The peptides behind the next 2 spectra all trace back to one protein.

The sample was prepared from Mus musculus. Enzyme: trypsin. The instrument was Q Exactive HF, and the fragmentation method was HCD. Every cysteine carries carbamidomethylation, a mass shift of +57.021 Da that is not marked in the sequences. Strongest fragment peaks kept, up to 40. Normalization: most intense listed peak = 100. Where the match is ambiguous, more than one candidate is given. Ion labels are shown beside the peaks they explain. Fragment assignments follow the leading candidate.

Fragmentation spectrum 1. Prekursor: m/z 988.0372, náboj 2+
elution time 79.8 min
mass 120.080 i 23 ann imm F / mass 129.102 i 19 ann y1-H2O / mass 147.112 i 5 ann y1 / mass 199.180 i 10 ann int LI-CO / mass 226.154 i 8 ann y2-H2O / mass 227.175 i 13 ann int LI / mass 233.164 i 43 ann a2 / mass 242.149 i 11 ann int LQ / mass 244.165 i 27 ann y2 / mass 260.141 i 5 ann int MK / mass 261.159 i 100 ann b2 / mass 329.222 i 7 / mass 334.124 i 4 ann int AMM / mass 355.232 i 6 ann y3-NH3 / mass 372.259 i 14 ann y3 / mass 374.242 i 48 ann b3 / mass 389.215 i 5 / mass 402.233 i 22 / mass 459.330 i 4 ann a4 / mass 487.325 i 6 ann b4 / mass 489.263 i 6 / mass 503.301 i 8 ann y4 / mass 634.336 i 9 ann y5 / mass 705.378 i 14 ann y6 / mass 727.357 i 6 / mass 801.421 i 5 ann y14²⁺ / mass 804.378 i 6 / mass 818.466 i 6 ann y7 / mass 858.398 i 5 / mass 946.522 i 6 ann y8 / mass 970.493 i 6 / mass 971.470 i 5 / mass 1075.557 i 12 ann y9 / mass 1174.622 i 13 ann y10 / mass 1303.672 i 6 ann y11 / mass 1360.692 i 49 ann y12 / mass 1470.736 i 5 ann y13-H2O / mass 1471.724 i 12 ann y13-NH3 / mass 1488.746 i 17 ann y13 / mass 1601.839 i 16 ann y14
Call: FLILQGEVEQIAMMKPK
ID confidence: secure, 99%

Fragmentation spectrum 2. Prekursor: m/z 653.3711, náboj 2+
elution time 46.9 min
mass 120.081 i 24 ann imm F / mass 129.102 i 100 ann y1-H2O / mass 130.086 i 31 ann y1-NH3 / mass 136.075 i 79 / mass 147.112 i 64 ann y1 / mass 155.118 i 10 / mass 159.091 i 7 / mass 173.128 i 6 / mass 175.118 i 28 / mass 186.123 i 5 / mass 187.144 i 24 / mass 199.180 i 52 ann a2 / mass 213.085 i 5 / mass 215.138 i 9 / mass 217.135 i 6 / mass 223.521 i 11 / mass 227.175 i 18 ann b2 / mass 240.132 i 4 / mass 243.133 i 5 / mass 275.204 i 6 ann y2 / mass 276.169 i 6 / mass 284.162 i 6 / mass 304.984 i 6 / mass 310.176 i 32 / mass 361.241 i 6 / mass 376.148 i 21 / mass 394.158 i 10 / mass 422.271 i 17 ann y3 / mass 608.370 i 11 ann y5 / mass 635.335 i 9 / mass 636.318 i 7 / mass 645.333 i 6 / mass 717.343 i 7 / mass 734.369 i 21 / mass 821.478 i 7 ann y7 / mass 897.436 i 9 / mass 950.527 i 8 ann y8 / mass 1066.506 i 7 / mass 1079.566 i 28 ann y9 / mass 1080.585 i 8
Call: LLEENVSVFKK
ID confidence: secure, 99%

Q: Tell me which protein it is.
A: Structural maintenance of chromosomes protein 4 (Smc4, Q8CG47).

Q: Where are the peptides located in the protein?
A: FLILQGEVEQIAMMKPK (223-239), LLEENVSVFKK (856-866).

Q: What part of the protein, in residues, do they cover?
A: Together they cover 28 out of 1286 residues (2%).